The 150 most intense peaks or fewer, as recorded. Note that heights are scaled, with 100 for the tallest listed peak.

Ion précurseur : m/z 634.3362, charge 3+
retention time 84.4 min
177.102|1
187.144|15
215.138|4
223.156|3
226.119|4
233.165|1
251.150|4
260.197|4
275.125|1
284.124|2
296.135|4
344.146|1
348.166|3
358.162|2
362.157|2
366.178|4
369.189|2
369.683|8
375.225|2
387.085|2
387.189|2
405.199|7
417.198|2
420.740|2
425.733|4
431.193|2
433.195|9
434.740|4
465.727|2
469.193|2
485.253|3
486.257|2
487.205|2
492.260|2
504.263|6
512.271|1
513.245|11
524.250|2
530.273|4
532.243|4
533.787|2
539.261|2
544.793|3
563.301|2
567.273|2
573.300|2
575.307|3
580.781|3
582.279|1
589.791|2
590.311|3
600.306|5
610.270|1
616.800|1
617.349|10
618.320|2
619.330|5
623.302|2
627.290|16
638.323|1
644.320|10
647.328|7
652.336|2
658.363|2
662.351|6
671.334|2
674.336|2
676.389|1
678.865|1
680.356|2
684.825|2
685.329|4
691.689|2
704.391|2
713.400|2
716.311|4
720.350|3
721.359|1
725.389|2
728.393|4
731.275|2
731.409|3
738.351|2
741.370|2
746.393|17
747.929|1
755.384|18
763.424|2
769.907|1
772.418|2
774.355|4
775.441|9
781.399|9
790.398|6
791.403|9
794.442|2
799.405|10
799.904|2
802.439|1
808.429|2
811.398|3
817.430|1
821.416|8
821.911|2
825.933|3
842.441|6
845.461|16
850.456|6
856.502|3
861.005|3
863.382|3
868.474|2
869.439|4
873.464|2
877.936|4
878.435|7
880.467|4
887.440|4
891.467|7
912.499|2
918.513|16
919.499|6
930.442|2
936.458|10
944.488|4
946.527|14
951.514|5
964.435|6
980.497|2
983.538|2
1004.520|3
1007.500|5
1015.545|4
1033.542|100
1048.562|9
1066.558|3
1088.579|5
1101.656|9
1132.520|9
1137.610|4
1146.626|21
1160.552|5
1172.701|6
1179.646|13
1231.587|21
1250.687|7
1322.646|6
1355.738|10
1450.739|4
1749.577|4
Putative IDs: {"HLDFNKISTVELEDLK": "firm"}
Formula: C85H137N21O28
Theoretical neutral mass: 1899.9942 Da
Intensity explained: 38%
Cleavages seen: 12 of 15
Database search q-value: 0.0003
Measured neutral mass: 1899.987 Da
Termini: one end was not made by the enzyme
Marked peaks: 260.20: y2 | 375.23: y3 | 504.26: y4 | 617.35: y5 | 746.39: y6 | 845.46: y7 | 1033.54: y9 | 1146.63: y10 | 825.93: y14^2 | 251.15: b2 | 366.18: b3 | 513.25: b4 | 627.29: b5 | 755.38: b6 | 868.47: b7 | 434.74: b7^2 | 821.42: b14^2 | 486.26: y4-18 | 873.46: y15-18^2 | 348.17: b3-18 | 738.35: b6-17 | 369.19: b6-18^2 | 369.68: b6-17^2 | 850.46: b7-18 | 425.73: b7-18^2 | 1137.61: b10-18 | 869.44: b15-17^2 | 223.16: a2 | 485.25: a4 | 358.16: internal-LED | 417.20: internal-STVE | 487.21: internal-ELED | 821.91: b14^2 isotope

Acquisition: The sample analysed here came from Mus musculus. Dentaries cleaned, crushed, HCl-demineralised; pellet resuspended in ammonium bicarbonate/DTT/urea, trypsin digested; nano-LC C18 120 min gradient on Q Exactive, DDA top-10, label-free spectral counting. Sample details: strain: CBB6F1; material: mandible (dentary); genotype: wild type; treatment: post-mortem at 21 °C; time: 24 h post-mortem. The protein sample was treated with trypsin for digestion. What were the spectra measured on? Q Exactive.